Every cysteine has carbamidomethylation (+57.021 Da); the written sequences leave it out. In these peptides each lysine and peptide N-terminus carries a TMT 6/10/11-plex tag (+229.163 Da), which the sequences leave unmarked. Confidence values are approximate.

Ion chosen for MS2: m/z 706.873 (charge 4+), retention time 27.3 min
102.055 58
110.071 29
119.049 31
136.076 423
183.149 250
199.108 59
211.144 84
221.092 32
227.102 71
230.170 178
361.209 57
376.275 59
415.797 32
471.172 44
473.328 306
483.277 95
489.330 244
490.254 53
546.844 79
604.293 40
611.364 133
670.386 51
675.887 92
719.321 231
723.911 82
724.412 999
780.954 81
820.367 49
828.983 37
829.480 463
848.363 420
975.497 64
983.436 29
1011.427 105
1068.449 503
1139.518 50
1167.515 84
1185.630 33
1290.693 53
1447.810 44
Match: MENDEYGVPLPEEDFKPK (very high, 99%)
Monoisotopic mass: 2823.4609 Da | Protein match: Plakophilin-1 (PKP1, A0A8V1A511) | Position in protein: 509-526 | Taxon: Gallus gallus
Assigned peaks: 376.275 is y1, 473.328 is y2, 415.797 is y3++, 489.330 is y4++, 546.844 is y5++, 611.364 is y6++, 675.887 is y7++, 1447.810 is y8, 724.412 is y8++, 483.277 is y8+++, 780.954 is y9++, 829.480 is y10++, 361.209 is b1, 490.254 is b2, 604.293 is b3, 719.321 is b4, 848.363 is b5, 1011.427 is b6, 1068.449 is b7, 1167.515 is b8, 820.367 is a5, 983.436 is a6, 1139.518 is a8, 183.149 is internal-PL-CO, 199.108 is internal-PE-CO, 211.144 is internal-PL, 221.092 is internal-YG, 227.102 is internal-PE, 471.172 is internal-PEED, 975.497 is internal-PEEDFK, 102.055 is imm E, 136.076 is imm Y, 230.170 is cleaved tag

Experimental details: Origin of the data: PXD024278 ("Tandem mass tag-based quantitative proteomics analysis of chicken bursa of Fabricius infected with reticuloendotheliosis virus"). Species of origin: Gallus gallus. Conditions of this sample: strain: specific-pathogen-free chicken; material: bursa of Fabricius; fraction: 5. The proteins had been digested by trypsin. The peptide ions were fragmented by HCD; the mass spectrometer was Q Exactive Plus.